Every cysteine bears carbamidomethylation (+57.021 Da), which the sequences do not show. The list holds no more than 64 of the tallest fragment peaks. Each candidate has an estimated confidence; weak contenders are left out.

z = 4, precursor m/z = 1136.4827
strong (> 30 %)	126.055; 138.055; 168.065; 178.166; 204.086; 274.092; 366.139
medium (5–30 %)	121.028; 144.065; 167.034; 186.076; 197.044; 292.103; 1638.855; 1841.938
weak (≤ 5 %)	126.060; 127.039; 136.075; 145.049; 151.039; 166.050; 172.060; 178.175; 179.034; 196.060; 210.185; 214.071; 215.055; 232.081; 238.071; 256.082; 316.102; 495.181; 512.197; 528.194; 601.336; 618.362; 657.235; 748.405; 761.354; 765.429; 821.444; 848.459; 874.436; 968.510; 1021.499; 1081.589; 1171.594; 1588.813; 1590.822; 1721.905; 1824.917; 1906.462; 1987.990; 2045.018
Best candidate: MTQESALIFPFLNK with an N-glycan of about 2903 Da, composition not settled, taking the precursor as the M+1 isotope peak - 90%
Observed mass: 4541.902 Da
Marked peaks:
- oxonium HexNAc fragment, 138.06
- oxonium HexNAc fragment, 144.07
- oxonium HexNAc-2H2O, 168.07
- oxonium HexNAc-H2O, 186.08
- oxonium HexNAc, 204.09
- oxonium NeuAc-H2O, 274.09
- oxonium NeuAc, 292.10
- oxonium HexHexNAc, 366.14
- oxonium HexHexNAcFuc, 512.20
- oxonium Hex2HexNAc, 528.19
- y5-NH3, 601.34
- y5, 618.36
- oxonium HexHexNAcNeuAc, 657.24
- y6-NH3, 748.41
- b7, 761.35
- y6, 765.43
- b8, 874.44
- b9, 1021.50
- Y0, 1638.86
- Y1, 1841.94
- Y1+Fuc, 1987.99
- Y2, 2045.02

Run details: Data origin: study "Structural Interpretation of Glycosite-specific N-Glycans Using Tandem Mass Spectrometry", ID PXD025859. Proteins reduced (DTT), alkylated (iodoacetamide), trypsin digested twice, desalted on C18/HLB; intact glycopeptides enriched by Oasis MAX and/or ZIC-HILIC in different orders; some treated with exoglycosidases; LC-MS/MS on Orbitrap Fusion Lumos with stepped collision energy. Sample conditions: organism: Mus musculus; material: brain; treatment: untreated; extract: C18 desalting, MAX then HILIC glycopeptide enrichment. The protease used was trypsin. MS2 spectra: HCD, acquired on Orbitrap Fusion Lumos.